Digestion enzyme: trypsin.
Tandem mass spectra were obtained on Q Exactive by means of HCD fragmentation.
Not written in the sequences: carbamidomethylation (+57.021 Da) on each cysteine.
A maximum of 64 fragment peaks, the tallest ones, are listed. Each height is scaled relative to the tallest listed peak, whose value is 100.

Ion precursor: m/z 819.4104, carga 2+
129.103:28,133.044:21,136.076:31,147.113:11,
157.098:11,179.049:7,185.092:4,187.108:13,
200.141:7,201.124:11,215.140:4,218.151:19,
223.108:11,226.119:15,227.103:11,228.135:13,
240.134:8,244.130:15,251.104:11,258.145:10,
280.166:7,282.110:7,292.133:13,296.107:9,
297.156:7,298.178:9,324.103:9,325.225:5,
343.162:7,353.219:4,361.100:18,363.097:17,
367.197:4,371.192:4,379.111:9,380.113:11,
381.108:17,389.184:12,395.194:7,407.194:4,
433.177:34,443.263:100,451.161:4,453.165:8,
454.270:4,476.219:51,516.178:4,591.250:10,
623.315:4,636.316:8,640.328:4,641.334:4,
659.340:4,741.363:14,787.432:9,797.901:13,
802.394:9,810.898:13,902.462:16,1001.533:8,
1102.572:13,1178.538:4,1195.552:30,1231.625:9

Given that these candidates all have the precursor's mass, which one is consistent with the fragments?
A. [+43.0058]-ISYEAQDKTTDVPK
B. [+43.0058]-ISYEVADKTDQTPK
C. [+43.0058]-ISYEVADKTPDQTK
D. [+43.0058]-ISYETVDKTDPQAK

Candidate D, [+43.0058]-ISYETVDKTDPQAK. Matching the b and y ions to the spectrum gives 7 for A, 7 for B, 7 for C and 14 for D.

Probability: 85%
Peak annotations:
  147.113 y1
  218.151 y2
  443.263 y4
  659.340 y6
  787.432 y7
  902.462 y8
  1001.533 y9
  1102.572 y10
  1231.625 y11
  741.363 y13^2
  157.098 b1
  244.130 b2
  407.194 b3
  1195.552 b10
  200.141 y2-H2O
  201.124 y2-NH3
  641.334 y6-H2O
  226.119 b2-H2O
  389.184 b3-H2O
  129.103 a1
  810.898 prec-NH3^2
  223.108 internal SY-CO
  251.104 internal SY
  297.156 internal PQA
  136.076 imm Y